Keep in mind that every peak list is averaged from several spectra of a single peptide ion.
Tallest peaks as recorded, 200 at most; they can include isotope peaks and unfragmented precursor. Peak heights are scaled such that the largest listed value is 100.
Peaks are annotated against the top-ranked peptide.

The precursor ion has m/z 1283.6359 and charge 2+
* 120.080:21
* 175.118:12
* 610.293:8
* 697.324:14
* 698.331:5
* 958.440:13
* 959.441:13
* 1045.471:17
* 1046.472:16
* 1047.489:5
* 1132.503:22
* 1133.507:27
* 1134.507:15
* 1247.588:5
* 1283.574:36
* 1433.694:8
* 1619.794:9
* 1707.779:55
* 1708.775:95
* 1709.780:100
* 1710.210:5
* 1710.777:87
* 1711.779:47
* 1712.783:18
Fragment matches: y1 +R 175.118, y6 610.293, y7 +S 697.324, y10 +GGF 958.440, y11 +S 1045.471, y12 +S 1132.503, y19 1707.779, imm. F 120.080, y7 isotope 698.331, y10 isotope 959.441, y11 isotope 1046.472, y11 2nd isotope 1047.489, y12 isotope 1133.507, y12 2nd isotope 1134.507, y19 isotope 1708.775, y19 2nd isotope 1709.780, y19 3rd isotope 1710.777
Peptide call: SLRISSSKGSLGGGFSSGGFSGGSFSR (prob. 90%)
Elemental formula: C109H172N34O38 | Calculated monoisotopic mass: 2565.2572 Da | Bond coverage: 7 of 26 | Protein match: Keratin, type I cytoskeletal 10 (KRT10, P13645) | Position in protein: 33-59

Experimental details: This sample is of Homo sapiens origin. Fragmented using HCD.